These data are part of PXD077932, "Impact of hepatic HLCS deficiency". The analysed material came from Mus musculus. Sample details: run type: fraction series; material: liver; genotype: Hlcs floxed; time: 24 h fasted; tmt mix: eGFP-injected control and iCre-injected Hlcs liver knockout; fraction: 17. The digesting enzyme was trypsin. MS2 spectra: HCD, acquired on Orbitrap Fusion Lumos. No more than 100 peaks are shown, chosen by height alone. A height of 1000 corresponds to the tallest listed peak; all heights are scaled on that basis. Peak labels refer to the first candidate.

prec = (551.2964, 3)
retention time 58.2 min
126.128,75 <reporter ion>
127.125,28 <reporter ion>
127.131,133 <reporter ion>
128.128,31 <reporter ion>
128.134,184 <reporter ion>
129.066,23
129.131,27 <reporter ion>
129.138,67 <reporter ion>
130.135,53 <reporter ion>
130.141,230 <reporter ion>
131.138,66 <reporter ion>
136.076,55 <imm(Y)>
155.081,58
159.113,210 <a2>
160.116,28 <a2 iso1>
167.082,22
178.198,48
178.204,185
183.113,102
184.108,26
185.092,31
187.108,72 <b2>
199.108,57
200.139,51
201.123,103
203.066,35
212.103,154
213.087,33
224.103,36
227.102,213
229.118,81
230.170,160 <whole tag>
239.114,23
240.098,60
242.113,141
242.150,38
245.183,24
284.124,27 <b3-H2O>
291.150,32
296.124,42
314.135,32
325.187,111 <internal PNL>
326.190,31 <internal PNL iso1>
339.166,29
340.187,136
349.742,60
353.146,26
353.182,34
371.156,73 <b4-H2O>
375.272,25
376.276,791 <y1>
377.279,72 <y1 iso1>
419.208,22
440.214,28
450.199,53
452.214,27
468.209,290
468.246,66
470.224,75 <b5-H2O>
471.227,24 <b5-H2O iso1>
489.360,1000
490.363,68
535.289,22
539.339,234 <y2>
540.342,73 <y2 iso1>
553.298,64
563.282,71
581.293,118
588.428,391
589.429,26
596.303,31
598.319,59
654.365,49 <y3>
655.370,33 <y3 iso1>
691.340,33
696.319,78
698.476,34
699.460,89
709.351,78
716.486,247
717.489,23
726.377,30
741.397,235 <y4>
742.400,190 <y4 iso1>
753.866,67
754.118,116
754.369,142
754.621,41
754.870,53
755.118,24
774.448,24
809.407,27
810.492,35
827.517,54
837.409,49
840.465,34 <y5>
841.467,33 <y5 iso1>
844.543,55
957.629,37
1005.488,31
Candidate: SVDSVPNLVSDYK(tmt), 0.99
Chemical formula: C70[13C]4H119N16[15N]O25; Calculated monoisotopic mass: 1650.8668 Da; Mass error: +0.4 ppm; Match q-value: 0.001; Source protein: All-trans-retinol dehydrogenase [NAD(+)] ADH4 (Adh4, Q9QYY9); Position in protein: 327-339; Taxon: Mus musculus; Observed mass: 1650.867 Da; Order taken from the database: S1-V2, D3-L8